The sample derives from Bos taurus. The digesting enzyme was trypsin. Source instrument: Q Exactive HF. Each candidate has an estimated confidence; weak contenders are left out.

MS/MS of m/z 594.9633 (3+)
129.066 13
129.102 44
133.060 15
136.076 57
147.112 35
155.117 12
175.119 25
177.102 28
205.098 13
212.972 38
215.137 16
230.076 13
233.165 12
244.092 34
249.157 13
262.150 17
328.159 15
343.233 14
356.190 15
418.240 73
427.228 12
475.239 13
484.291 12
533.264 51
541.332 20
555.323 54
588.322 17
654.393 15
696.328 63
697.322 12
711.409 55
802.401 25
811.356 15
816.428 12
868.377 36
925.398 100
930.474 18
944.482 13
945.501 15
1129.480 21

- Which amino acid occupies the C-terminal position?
  Arginine [R].

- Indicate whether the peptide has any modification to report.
  Nope.

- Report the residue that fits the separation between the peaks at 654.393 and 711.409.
  Delta = 57.016; match: glycine (G) (residue mass 57.021).

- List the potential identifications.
  KVAGAGAVGFGGDYDGVSR
Estimated confidence: almost certain, 99%

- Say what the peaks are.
  - 129.066: AG internal
- 136.076: Y immonium
- 175.119: y1
- 177.102: GF-CO internal
- 205.098: GF internal
- 230.076: GGD internal
- 262.150: y2
- 418.240: y4
- 484.291: b6
- 533.264: y5
- 555.323: b7
- 654.393: b8
- 696.328: y6
- 711.409: b9
- 811.356: y7
- 868.377: y8
- 925.398: y9
- 1129.480: y11